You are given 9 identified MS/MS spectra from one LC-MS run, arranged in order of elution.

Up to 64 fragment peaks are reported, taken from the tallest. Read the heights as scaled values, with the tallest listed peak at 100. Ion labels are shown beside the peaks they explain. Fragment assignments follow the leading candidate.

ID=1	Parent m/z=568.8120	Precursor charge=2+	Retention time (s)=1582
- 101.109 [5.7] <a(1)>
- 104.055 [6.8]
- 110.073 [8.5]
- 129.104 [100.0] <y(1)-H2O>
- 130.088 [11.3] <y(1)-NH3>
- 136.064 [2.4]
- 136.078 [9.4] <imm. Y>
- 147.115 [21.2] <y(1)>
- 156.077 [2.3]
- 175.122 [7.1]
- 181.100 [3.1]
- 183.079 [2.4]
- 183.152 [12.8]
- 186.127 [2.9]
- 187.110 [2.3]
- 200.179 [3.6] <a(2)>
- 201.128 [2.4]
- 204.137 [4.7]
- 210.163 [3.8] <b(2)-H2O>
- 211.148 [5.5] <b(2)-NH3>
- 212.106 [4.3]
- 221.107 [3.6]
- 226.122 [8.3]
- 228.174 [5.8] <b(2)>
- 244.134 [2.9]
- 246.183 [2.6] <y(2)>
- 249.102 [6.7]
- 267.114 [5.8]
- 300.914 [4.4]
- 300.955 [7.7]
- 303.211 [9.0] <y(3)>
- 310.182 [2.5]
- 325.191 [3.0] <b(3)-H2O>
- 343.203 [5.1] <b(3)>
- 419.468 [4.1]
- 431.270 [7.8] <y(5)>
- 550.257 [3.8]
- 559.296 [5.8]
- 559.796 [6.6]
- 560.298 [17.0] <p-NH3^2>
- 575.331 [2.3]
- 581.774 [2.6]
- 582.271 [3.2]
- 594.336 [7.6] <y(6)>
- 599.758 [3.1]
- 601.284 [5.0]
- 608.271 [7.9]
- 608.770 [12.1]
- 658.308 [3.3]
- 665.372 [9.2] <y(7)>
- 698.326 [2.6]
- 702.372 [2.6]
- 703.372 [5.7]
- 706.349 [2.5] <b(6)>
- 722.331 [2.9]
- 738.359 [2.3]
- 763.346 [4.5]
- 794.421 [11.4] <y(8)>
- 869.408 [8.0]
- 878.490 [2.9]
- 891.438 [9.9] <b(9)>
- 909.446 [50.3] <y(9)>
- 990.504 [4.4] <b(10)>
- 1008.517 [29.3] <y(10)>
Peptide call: KVDEAYGAGVK
Estimated probability: 0.99
Elemental formula: C50H81N13O17
Backbone bonds with an ion: 9 of 10

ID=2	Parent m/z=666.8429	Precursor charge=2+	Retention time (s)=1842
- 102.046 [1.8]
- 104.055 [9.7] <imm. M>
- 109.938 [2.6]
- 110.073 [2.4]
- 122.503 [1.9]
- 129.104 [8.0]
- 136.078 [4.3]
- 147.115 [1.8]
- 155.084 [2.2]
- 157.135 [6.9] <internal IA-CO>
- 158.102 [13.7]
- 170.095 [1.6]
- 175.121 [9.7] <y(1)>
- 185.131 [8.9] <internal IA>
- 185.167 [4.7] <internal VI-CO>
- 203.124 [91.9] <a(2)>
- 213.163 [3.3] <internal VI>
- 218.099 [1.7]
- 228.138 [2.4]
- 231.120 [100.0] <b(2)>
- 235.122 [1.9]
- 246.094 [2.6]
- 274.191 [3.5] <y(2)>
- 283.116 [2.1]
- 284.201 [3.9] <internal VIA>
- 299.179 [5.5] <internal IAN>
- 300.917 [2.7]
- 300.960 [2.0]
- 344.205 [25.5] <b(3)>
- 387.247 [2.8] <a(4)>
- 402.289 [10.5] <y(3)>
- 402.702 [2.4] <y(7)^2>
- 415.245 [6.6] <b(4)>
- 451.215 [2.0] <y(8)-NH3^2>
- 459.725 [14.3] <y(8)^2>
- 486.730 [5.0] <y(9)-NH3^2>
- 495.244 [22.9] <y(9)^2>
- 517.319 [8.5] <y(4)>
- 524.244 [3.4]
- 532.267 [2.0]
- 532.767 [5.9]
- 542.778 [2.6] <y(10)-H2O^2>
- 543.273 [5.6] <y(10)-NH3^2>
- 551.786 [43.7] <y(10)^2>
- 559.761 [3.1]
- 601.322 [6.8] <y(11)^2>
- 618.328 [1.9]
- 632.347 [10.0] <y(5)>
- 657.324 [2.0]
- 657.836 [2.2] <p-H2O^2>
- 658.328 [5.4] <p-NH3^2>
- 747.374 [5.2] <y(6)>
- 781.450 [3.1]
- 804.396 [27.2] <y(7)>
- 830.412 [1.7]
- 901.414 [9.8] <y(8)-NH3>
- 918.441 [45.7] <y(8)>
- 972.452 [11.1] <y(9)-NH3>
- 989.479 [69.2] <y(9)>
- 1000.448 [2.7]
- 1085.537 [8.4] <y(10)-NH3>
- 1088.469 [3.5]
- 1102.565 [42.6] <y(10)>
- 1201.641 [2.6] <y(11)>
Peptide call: MVIANGDDDKVR
Estimated probability: 0.99
Elemental formula: C54H93N17O20S
Backbone bonds with an ion: 11 of 11

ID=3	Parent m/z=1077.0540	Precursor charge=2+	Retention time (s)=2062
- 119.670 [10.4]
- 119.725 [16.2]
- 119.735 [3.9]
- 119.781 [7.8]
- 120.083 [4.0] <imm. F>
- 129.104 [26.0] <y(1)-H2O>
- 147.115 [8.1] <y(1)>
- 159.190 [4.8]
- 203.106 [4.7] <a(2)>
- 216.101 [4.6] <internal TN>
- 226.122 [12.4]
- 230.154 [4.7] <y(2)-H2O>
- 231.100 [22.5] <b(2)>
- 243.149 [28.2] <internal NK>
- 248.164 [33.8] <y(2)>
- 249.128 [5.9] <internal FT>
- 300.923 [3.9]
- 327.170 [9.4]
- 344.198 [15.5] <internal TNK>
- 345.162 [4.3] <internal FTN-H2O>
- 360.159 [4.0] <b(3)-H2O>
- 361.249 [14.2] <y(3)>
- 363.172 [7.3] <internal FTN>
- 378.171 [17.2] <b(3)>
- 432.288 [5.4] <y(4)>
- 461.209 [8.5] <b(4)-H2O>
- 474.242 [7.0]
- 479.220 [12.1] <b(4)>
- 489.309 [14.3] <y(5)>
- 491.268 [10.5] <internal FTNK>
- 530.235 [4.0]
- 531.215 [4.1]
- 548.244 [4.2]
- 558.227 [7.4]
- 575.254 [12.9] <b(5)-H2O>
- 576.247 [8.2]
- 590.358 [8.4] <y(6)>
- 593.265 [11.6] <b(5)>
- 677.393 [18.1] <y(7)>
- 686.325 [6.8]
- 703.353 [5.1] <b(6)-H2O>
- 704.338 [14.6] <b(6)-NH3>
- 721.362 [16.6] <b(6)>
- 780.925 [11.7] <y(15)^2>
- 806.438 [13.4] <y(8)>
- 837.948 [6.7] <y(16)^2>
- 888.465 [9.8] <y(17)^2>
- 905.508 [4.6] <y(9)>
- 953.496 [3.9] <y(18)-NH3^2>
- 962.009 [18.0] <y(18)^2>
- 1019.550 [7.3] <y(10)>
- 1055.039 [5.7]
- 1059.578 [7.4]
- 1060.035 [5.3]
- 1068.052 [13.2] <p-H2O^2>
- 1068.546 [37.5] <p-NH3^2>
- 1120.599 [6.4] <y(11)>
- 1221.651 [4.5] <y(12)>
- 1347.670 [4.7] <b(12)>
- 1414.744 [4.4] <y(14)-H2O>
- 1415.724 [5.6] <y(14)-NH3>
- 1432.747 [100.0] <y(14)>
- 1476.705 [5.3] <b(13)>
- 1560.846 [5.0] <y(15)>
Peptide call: TEFTNKPNTTNVESTGAITK
Estimated probability: 0.99
Elemental formula: C91H149N25O35
Backbone bonds with an ion: 17 of 19

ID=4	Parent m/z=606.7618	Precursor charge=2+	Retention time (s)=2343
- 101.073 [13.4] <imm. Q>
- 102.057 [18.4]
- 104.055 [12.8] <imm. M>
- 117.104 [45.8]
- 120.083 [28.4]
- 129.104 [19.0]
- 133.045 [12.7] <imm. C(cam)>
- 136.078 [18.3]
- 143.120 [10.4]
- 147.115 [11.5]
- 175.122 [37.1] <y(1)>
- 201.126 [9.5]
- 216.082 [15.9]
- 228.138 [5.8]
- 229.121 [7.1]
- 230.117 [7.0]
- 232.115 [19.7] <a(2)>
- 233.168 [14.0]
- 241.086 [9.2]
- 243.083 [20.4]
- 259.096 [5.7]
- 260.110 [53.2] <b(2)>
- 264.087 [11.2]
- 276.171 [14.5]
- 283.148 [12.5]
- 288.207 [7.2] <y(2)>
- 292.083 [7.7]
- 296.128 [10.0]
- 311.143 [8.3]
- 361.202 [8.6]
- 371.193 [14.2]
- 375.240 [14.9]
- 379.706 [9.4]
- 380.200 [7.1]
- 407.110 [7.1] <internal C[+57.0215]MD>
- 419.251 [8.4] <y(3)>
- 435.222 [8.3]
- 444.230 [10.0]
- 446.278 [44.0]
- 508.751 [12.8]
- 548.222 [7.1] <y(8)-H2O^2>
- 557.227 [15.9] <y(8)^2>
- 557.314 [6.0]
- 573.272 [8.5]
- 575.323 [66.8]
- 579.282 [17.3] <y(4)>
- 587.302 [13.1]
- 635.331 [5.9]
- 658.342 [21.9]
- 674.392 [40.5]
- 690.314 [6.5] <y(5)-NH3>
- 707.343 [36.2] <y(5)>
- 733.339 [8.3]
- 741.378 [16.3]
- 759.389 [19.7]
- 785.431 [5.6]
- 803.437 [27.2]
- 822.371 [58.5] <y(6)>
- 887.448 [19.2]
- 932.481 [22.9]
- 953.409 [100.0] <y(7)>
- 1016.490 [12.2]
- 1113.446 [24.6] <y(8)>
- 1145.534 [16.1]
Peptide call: VC[+57.0215]MDQC[+57.0215]MIR
Estimated probability: 0.99
Elemental formula: C46H81N15O15S4
Backbone bonds with an ion: 8 of 8
Probably mixed in: FGRPEATQEEVEAVTR, 3+, precursor 606.98. Ions: y(2) 276.171, b(3) 361.202, y(3) 375.240, y(4) 446.278, y(5) 575.323, b(5) 587.302, b(6) 658.342, y(6) 674.392, b(7) 759.389, y(7) 803.437, b(8) 887.448, y(8) 932.481, b(9) 1016.490, b(10) 1145.534

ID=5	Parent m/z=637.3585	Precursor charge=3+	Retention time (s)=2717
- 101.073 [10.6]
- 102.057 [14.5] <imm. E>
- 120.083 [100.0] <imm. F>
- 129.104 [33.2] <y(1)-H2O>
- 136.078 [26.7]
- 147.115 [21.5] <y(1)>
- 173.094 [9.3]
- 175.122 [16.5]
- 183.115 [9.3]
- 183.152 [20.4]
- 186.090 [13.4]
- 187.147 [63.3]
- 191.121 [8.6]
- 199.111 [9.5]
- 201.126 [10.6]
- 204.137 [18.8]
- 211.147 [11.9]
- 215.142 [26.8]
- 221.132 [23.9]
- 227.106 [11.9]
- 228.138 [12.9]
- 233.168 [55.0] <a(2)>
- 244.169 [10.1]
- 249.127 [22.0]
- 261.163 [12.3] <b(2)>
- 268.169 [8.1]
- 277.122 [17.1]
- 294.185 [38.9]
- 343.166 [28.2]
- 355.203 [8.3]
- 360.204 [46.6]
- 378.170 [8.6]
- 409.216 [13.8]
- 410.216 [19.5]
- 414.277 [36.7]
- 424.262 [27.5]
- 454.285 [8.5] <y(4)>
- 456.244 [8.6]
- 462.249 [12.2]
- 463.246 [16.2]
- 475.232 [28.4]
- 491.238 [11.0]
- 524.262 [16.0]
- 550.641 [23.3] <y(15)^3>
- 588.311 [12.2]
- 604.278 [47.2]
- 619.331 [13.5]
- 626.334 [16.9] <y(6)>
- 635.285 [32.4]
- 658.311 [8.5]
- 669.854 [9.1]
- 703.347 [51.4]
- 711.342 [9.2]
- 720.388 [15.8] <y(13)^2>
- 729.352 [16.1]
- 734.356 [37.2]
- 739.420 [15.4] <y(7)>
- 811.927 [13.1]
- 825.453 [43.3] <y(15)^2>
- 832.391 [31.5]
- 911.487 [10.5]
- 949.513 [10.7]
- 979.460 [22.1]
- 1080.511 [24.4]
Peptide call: FIPLTDKNELLGDHAVK
Estimated probability: 0.90
Elemental formula: C87H140N22O26
Backbone bonds with an ion: 6 of 16
Probably mixed in: TLEEGQAVTFEVEDGQR, 3+, precursor 636.65. Ions: y(1) 175.122, b(2) 215.142, y(3) 360.204, y(4) 475.232, y(5) 604.278, b(6) 658.311, y(6) 703.347, b(7) 729.352, y(7) 832.391, y(8) 979.460, y(9) 1080.511

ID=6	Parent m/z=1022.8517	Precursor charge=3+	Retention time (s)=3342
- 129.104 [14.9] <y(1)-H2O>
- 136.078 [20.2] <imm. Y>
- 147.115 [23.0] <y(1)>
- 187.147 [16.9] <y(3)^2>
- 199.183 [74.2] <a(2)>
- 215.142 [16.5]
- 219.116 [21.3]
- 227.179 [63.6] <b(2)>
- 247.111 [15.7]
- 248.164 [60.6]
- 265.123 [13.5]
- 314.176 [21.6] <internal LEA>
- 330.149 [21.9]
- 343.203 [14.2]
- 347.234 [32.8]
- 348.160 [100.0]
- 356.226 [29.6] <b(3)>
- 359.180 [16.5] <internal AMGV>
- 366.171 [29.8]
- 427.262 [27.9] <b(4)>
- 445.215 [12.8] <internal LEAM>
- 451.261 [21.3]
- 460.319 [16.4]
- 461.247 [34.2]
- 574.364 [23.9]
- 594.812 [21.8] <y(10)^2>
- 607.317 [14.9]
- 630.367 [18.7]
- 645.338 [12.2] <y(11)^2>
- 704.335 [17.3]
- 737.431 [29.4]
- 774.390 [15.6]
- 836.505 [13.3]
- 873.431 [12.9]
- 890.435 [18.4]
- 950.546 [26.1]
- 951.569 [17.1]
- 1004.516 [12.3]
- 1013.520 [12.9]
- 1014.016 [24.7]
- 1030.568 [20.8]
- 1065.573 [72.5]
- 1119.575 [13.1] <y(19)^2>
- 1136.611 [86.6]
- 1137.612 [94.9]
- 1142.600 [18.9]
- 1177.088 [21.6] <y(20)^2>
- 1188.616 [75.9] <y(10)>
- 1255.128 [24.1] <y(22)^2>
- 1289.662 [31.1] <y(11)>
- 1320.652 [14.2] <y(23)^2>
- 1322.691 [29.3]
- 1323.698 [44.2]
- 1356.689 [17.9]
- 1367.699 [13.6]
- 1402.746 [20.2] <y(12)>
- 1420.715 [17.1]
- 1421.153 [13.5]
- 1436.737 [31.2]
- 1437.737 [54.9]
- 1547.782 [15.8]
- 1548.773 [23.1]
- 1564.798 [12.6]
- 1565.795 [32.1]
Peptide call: ILEAMGVDYIDESEVLTPADEEHHLLK
Estimated probability: 0.90
Elemental formula: C135H212N32O47S
Backbone bonds with an ion: 11 of 26

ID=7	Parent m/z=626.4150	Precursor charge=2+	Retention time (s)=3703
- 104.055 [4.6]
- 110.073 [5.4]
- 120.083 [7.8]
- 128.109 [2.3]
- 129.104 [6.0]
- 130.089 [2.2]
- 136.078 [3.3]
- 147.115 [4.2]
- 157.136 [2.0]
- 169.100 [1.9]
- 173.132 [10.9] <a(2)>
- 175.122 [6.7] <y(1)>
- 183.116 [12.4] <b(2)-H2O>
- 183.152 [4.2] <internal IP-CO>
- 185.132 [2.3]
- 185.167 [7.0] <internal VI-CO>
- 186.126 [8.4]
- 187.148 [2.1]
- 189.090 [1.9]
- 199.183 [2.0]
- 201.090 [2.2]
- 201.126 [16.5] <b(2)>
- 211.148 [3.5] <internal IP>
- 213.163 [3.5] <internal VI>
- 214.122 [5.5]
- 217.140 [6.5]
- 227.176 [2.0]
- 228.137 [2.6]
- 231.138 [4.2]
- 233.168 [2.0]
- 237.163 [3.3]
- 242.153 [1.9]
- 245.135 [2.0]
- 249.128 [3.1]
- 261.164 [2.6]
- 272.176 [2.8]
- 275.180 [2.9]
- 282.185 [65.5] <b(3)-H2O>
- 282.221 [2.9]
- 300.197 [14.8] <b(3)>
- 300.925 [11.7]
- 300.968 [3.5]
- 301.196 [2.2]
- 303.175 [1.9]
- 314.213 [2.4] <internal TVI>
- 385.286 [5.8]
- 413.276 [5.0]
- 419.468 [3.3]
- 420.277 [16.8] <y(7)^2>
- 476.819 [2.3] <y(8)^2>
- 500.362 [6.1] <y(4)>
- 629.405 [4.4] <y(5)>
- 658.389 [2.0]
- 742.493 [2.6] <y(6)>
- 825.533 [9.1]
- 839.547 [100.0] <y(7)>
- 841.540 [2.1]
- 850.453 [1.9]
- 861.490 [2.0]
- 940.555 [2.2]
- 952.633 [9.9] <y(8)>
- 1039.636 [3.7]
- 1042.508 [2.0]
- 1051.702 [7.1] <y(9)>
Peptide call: VTVIPIEIIVR
Estimated probability: 0.99
Elemental formula: C59H106N14O15
Backbone bonds with an ion: 7 of 10

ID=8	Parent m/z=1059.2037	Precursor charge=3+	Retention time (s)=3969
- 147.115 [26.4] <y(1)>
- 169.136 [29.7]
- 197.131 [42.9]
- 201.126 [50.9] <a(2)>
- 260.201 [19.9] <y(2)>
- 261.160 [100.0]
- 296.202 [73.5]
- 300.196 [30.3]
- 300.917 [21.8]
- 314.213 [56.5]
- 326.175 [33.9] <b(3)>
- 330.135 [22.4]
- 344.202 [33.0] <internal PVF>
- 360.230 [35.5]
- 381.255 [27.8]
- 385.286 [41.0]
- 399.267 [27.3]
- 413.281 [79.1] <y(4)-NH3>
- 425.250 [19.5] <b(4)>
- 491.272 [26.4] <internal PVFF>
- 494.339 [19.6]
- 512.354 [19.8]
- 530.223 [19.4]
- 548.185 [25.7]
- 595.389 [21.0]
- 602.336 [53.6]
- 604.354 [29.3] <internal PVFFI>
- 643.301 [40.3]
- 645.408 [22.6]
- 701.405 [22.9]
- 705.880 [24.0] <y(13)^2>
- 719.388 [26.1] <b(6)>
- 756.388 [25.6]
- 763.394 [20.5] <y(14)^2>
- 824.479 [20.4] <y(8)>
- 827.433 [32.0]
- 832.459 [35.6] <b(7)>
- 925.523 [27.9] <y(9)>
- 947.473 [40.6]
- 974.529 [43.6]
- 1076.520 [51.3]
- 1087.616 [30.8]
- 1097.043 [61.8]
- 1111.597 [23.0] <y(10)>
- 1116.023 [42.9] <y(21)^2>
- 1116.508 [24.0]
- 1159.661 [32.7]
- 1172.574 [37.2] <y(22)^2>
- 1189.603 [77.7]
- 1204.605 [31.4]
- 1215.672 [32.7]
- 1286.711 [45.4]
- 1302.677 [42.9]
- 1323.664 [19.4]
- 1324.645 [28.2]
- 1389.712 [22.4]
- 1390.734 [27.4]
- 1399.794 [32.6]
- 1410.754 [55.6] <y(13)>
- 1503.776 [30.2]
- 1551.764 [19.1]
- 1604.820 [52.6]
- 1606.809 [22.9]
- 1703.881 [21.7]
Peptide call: DLPVFFIISSESDEADPTTWTAGHEGLIK
Estimated probability: 0.90
Elemental formula: C144H215N33O48
Backbone bonds with an ion: 12 of 28
Probably mixed in: LSIVVTNSILEDMVNQVGGK, 2+, precursor 1058.58. Ions: y(3) 261.160, b(3) 314.213, y(4) 360.230, b(5) 512.354, y(6) 602.336, y(7) 701.405, y(9) 947.473, y(10) 1076.520, y(11) 1189.603, y(14) 1503.776, y(15) 1604.820, y(16) 1703.881

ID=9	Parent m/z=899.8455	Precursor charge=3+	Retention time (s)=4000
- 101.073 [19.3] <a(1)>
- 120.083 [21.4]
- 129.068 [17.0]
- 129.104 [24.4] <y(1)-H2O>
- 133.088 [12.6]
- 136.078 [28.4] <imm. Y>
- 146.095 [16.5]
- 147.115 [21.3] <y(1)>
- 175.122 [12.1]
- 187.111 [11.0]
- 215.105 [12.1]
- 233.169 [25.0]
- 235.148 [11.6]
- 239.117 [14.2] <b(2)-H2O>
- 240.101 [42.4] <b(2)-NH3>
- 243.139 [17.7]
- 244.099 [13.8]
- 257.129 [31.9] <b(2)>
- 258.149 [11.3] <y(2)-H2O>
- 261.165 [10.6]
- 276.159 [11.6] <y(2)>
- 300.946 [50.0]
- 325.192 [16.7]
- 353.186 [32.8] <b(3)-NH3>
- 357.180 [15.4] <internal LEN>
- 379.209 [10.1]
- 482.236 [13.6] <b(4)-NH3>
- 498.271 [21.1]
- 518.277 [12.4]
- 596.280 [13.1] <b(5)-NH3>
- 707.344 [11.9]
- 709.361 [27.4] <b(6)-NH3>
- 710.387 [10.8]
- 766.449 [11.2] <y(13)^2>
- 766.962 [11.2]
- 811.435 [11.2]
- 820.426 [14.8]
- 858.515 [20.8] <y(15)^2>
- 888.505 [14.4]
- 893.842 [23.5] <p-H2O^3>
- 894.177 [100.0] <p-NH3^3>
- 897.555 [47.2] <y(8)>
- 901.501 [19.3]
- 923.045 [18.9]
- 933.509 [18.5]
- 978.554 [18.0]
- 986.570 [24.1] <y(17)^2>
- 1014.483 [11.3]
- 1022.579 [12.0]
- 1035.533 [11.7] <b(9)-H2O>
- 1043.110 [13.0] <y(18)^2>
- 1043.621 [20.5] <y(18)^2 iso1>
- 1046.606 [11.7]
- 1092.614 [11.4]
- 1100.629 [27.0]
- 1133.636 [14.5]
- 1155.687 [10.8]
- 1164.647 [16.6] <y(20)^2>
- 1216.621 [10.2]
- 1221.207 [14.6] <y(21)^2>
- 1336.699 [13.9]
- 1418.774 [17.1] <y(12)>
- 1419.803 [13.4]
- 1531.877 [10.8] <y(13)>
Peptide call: QQLENLQQALLTYEKPLLNALEK
Estimated probability: 0.90
Elemental formula: C121H201N31O38
Backbone bonds with an ion: 10 of 22

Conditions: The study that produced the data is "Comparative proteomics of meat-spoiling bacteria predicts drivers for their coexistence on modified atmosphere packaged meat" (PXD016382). The sample: material: bacterial cells; medium: meat simulation medium; time: exponential growth phase. Digestion was done with trypsin. Acquisition: HCD on Q Exactive HF-X.